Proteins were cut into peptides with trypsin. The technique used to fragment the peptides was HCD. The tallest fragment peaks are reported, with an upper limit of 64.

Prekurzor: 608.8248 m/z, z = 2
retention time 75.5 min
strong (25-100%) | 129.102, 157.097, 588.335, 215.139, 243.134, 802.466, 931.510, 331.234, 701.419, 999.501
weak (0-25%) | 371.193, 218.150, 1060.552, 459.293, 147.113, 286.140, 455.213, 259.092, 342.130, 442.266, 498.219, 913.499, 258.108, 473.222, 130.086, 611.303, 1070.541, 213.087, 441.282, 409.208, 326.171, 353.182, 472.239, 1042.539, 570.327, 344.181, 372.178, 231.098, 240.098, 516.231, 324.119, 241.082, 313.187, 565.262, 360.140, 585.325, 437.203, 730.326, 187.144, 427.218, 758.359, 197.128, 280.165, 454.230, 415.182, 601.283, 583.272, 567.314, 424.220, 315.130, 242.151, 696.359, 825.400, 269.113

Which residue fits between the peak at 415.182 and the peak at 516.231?
The residue mass of threonine (T) is 101.048, which matches the gap of 101.049.

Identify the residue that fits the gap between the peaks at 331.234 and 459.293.
Measured gap 128.059 versus residue mass 128.059: a match to glutamine (Q).

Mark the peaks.
y1 (147.113); y2 (218.150); y3 (331.234); y4 (459.293); y5 (588.335); y6 (701.419); y7 (802.466); y8 (931.510); y9 (1060.552); b1 (157.097); b2 (286.140); b3 (415.182); b4 (516.231); b6 (758.359); b8 (999.501); b9 (1070.541); y1-NH3 (130.086); y4-H2O (441.282); y4-NH3 (442.266); y5-H2O (570.327); y8-H2O (913.499); y9-H2O (1042.539); b4-H2O (498.219); b5-H2O (611.303); a1 (129.102); int TL-CO (187.144); int TL-H2O (197.128); int ET-H2O (213.087); int TL (215.139); int ET (231.098); int EQ-H2O (240.098); int EE-H2O (241.082); int QL (242.151); int LE (243.134); int EQ (258.108); int EE (259.092); int QLA (313.187); int ETL-H2O (326.171); int EET-H2O (342.130); int ETL (344.181); int LEQ-H2O (353.182); int EET (360.140); int LEQ (371.193); int TLEQ (472.239); int EETL (473.222)

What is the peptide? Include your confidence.
(carb)-LEETLEQLAK
Estimated probability: 0.90
Other candidates: (carb)-LEETIEQLAK (confidence 0.10)